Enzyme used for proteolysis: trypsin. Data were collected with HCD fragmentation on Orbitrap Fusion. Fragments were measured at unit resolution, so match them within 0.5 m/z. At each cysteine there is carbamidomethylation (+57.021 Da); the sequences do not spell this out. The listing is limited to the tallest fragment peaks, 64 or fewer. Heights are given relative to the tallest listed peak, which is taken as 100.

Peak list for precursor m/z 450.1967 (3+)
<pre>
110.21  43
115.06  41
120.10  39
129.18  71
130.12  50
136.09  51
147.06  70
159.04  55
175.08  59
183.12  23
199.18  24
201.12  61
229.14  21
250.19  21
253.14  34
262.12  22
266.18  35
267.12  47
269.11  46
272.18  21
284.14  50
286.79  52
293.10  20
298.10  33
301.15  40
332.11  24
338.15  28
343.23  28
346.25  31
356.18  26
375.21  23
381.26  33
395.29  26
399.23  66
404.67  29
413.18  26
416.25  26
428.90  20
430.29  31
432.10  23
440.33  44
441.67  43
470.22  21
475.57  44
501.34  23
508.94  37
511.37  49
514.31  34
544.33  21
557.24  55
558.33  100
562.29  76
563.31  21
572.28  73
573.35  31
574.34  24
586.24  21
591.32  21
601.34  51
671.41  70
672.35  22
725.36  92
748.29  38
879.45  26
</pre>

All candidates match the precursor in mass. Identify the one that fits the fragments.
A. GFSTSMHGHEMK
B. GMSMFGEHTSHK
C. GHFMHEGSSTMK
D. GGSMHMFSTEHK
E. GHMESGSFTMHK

D = GGSMHMFSTEHK.

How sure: 0.99
Identified fragments:
110.21  imm. H
115.06  b2
120.10  imm. F
147.06  y1
250.19  y6³⁺
266.18  y2-H2O
284.14  y2
301.15  b6²⁺
395.29  y3-H2O
413.18  y3
440.33  y7²⁺
470.22  b5
508.94  y8²⁺
514.31  y4
601.34  y5
748.29  b7 or y6
879.45  y7